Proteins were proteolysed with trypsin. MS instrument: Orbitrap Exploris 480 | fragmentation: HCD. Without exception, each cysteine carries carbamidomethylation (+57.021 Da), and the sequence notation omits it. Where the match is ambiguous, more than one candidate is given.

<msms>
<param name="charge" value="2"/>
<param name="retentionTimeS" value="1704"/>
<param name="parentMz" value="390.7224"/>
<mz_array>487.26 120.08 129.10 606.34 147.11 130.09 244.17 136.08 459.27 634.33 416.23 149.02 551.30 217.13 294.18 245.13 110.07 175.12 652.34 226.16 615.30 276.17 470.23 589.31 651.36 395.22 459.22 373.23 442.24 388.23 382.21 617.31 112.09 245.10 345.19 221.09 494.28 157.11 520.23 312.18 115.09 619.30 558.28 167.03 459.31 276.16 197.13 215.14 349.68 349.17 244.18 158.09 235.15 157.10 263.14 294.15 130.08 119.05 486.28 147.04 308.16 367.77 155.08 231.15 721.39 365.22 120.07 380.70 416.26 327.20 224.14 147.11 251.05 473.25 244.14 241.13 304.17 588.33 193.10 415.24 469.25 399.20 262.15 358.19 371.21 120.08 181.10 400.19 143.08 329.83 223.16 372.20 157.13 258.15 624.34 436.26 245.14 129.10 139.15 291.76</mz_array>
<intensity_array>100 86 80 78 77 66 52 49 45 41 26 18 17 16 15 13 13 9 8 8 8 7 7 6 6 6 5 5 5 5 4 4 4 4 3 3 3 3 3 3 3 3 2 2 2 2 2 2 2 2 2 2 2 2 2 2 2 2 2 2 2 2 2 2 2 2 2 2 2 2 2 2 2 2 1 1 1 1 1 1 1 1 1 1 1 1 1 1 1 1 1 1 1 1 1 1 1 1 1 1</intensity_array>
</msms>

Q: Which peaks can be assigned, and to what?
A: 147.11 y1 +K | 294.18 y2 +F | 365.22 y3 +A | 436.26 y4 +A | 624.34 y6 +TS | 345.19 b3 +RTS | 416.23 b4 +A | 487.26 b5 +A | 634.33 b6 +F | 129.10 y1-18 | 130.09 y1-17 | 276.17 y2-18 | 241.13 b2-17 | 399.20 b4-17 | 469.25 b5-18 | 470.23 b5-17 | 617.31 b6-17 | 388.23 a4 | 459.27 a5 | 606.34 a6 | 382.21 prec-17^2 | 115.09 internal AA-28 | 143.08 internal AA | 112.09 imm(R-17) | 120.08 imm(F)

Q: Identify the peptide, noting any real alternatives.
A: RTSAAFK, probability 98%

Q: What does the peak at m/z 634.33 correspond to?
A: At m/z 634.33 the ion is b6, which denotes the first 6 residues (RTSAAF), charge 1+.

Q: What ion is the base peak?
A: That's b5 at m/z 487.26, in other words the first 5 residues (RTSAA), charge 1+.